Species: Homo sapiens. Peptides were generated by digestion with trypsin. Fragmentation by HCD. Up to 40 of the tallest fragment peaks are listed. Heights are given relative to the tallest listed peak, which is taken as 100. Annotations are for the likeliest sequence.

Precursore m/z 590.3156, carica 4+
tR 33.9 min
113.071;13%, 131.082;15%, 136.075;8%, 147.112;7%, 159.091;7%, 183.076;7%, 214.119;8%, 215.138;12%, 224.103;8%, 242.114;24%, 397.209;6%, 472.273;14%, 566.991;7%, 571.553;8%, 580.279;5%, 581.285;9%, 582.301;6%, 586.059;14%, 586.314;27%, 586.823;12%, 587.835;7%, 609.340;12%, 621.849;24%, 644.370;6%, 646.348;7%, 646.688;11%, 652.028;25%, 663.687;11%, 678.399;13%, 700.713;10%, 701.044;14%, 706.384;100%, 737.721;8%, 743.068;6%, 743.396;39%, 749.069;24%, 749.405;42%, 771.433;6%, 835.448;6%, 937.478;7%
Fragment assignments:
136.08 → Y immonium
147.11 → y1
159.09 → W immonium
214.12 → a2
224.10 → b2-H2O
242.11 → b2
472.27 → y8++
586.06 → parent-NH3++++
586.31 → parent-NH3++++ 13C
609.34 → y15+++
621.85 → y11++
652.03 → y16+++
678.40 → y12++
706.38 → y17+++
749.07 → y18+++
749.41 → y18+++ 13C
771.43 → y13++
Rank 1: [Acetyl]-AQYQQRWLAIDANARREVK, probability 99%
Formula: C103H164N34O30 | Theoretical neutral mass: 2357.2353 Da | Error: -0.8 ppm | Share of listed intensity explained: 61% | Backbone bonds with an ion: 9 of 18 | Neutral mass: 2357.233 Da | Order not shown by the fragments: Q5-R6, A9-D11, A12-V18